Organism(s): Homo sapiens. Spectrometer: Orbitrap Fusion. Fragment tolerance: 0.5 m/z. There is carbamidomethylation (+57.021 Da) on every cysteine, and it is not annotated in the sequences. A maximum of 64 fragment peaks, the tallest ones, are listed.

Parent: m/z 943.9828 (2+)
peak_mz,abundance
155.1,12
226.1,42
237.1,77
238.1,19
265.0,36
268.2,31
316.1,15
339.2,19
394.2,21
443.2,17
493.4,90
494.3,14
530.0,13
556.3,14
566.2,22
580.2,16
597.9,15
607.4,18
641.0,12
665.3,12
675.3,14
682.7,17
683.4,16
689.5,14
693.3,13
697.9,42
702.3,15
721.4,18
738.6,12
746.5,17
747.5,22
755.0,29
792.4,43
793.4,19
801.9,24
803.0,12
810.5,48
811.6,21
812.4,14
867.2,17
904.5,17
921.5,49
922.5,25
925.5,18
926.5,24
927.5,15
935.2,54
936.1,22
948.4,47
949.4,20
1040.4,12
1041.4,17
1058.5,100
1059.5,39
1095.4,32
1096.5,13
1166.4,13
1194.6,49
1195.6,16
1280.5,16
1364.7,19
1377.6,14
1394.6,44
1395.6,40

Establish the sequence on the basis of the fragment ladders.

Precursor m/z = 943.9828, charge = 2+, neutral mass = 1885.951 Da.

The y ladder begins at 19.018 (water plus a proton) and is read from the C-terminus:
y? 155.1: +136.1 = a stretch that the mass alone does not identify
y? 268.2: +113.1 = L/I
y? 493.4: +225.2 = tentatively K/Q + P, order unknown
y? 607.4: +114.0 = N
y? 721.4: +114.0 = N
y? 792.4: +71.0 = A
y? 921.5: +129.1 = E
y? 1058.5: +137.0 = H
y? 1194.6: +136.1 = a stretch that the mass alone does not identify
y? 1364.7: +170.1 = tentatively A + V, or G + L/I, order unknown
From the end of the y ladder to the whole peptide (MH+): 522.3 = a stretch that the mass alone does not identify

From a start of one proton (1.007), the b ions read from the N-terminal end:
b2 265.0: +264.0 = tentatively T + Y, order unknown
b3 394.2: +129.2 = E
b? 580.2: +186.0 = tentatively W, or A + D, or E + G, or S + V, order unknown
b? 693.3: +113.1 = L/I
b? 1095.4: +402.1 = a stretch that the mass alone does not identify
b? 1166.4: +71.0 = A
b? 1280.5: +114.1 = N
b? 1394.6: +114.1 = N

Joining the ladders at b 394.2 and y 1364.7: 129.1 = E
Joining the ladders at b 580.2 and y 1364.7: 56.9 = G

Combined: <264.0>EEGL<136.1>HEANN<225.2>L<136.1>. These steps give only the mass of each gap. Mass does not tell L from I, so L stands for either.

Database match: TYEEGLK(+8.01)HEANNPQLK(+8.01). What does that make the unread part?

264.0 Da is TY, whose residues add up to 264.111.
136.1 Da is K(+8.01), whose residues add up to 136.109.
225.2 Da is PQ, whose residues add up to 225.111.
136.1 Da is K(+8.01), whose residues add up to 136.109.
The whole peptide comes to 1885.950 Da, against 1885.951 measured.

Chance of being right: 99%
Identified fragments: 1058.5 y9, 493.4 y4, 237.1 a2, 935.2 parent-H2O^2, 921.5 y8, 1194.6 y10, 810.5 b14^2, 948.4 b8-H2O, 1394.6 b12, 792.4 y7, 697.9 b12^2, 1395.6 b12 isotope, 1059.5 y9 isotope, 265.0 b2, 1095.4 b9, 268.2 y2, 922.5 y8 isotope, 747.5 y13^2, 394.2 b3, 1364.7 y12, 793.4 y7 isotope, 721.4 y6, 607.4 y5, 746.5 b13^2, 904.5 y8-NH3, 1041.4 y9-NH3, 1280.5 b11, 580.2 b5, 1195.6 y10 isotope, 597.9 y10^2, 494.3 y4 isotope, 1377.6 b12-NH3, 675.3 b6-H2O, 530.0 y9^2, 693.3 b6, 1096.5 b9 isotope, 1166.4 b10, 155.1 y1, 665.3 a6